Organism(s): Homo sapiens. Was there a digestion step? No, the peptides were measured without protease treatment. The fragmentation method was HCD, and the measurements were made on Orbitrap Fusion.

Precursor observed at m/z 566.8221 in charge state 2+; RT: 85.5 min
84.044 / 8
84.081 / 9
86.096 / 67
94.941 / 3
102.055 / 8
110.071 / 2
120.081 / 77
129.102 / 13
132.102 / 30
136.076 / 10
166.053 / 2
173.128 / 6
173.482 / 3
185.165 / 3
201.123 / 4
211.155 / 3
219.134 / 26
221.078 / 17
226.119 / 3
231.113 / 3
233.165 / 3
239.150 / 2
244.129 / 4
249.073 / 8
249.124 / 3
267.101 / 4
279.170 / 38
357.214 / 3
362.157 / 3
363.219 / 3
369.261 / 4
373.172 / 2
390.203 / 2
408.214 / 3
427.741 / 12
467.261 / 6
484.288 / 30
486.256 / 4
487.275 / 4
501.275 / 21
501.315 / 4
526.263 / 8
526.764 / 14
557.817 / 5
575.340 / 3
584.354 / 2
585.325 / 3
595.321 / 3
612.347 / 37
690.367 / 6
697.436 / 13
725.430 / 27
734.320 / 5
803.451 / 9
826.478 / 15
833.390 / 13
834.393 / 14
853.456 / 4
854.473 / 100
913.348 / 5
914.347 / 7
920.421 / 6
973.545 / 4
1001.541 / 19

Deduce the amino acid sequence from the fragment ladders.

Precursor m/z 566.8221 at 2+ works out to 1131.630 Da neutral mass.

Stepping through the y ions from the C-terminus, beginning from water plus a proton (19.018):
y1 132.102: +113.084 = L/I
y2 279.170: +147.068 = F
y3 408.214: +129.044 = E
The gap from the last y ion to the whole peptide (MH+) is 724.42, which corresponds to an unread stretch

b series read N-terminus first; origin at a proton (1.007):
b? 369.261: +368.254 = an unread stretch
b? 484.288: +115.027 = D
b? 612.347: +128.059 = Q
b? 725.430: +113.083 = L/I
b? 854.473: +129.043 = E
b? 1001.541: +147.068 = F
From the end of the b ladder to the whole peptide (MH+, less water): 113.09 = L/I

What the steps support is (368.254 Da)DQLEFL; they leave the rest open. L is written for L/I.

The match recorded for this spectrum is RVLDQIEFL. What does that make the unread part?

368.254 Da is RVL, whose residues add up to 368.254.
The peptide's calculated mass is 1131.629 Da.

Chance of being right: 0.99
Identified fragments: b7 (854.473), Imm-F (120.081), Imm-L/I (86.096), y2 (279.170), b5 (612.347), y1 (132.102), b4 (484.288), b6 (725.430), b8++ (501.275), b8 (1001.541), a7 (826.478), a6 (697.436), b7++ (427.741), Imm-E (102.055), Imm-E-H2O (84.044), b4-NH3 (467.261), precursor-H2O++ (557.817), b3 (369.261), a8 (973.545), b5-NH3 (595.321), y3 (408.214), b6++ (363.219), a5 (584.354), b2-NH3 (239.150), y3-H2O (390.203)